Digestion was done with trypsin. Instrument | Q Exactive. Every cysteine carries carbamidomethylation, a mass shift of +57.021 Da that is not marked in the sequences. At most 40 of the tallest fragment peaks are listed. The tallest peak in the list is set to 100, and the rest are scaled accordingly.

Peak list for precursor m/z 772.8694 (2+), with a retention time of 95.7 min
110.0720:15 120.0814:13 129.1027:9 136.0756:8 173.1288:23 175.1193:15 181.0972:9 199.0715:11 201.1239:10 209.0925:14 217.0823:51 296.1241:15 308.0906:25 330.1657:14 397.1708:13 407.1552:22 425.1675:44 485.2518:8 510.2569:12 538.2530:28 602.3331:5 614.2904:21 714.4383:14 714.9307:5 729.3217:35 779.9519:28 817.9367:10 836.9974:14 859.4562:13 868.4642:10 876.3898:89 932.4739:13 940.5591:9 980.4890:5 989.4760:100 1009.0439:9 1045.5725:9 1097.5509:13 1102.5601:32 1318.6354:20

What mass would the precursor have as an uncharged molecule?
1543.724 Da [(m/z − 1.00728) × 2].

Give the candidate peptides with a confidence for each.
EPSEILFDEFYR [almost certain, 99%]

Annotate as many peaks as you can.
immonium F 120.0814
immonium Y 136.0756
y1 175.1193
internal SE-H2O 199.0715
b2-H2O 209.0925
internal SE 217.0823
b3-H2O 296.1241
internal SEI 330.1657
b4-H2O 425.1675
y3 485.2518
b5-H2O 538.2530
y4 614.2904
y5 729.3217
y6 876.3898
y7 989.4760
y8 1102.5601
y10 1318.6354

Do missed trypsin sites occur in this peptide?
Zero missed sites.